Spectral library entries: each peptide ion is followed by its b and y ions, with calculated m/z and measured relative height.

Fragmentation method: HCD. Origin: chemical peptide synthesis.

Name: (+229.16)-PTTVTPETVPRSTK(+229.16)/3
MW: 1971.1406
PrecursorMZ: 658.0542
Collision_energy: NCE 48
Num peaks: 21
327.223 4 b1
376.276 57 y1
428.271 50 b2
458.793 4 y6++
477.323 28 y2
509.316 16 y7++
529.318 100 b3
564.355 52 y3
622.364 7 y9++
628.387 68 b4
672.888 2 y10++
722.422 2 y11++
729.434 59 b5
817.509 15 y5
916.578 3 y6
955.530 10 b7
1017.625 8 y7
1056.578 4 b8
1146.668 3 y8
1243.721 22 y9
1344.768 4 y10

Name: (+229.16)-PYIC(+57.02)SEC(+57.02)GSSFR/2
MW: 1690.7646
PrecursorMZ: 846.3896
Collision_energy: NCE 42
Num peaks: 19
175.119 85 y1
322.187 22 y2
327.223 6 b1
409.219 17 y3
490.286 100 b2
496.251 7 y4
553.273 22 y5
603.370 59 b3
713.304 39 y6
763.401 31 b4
842.346 11 y7
850.433 17 b5
929.378 15 y8
979.476 23 b6
1089.409 23 y9
1196.528 7 b8
1202.493 11 y10
1365.556 10 y11
1517.660 14 b11

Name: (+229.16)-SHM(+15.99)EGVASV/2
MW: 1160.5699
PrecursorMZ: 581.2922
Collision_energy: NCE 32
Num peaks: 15
118.086 3 y1
205.118 14 y2
276.155 4 y3
317.202 1 b1
365.673 15 b4++
394.184 100 b5++
443.718 75 b6++
454.261 12 b2
479.237 44 b7++
522.753 11 b8++
601.297 4 b3
730.339 3 b4
787.361 7 b5
886.429 12 b6
957.466 5 b7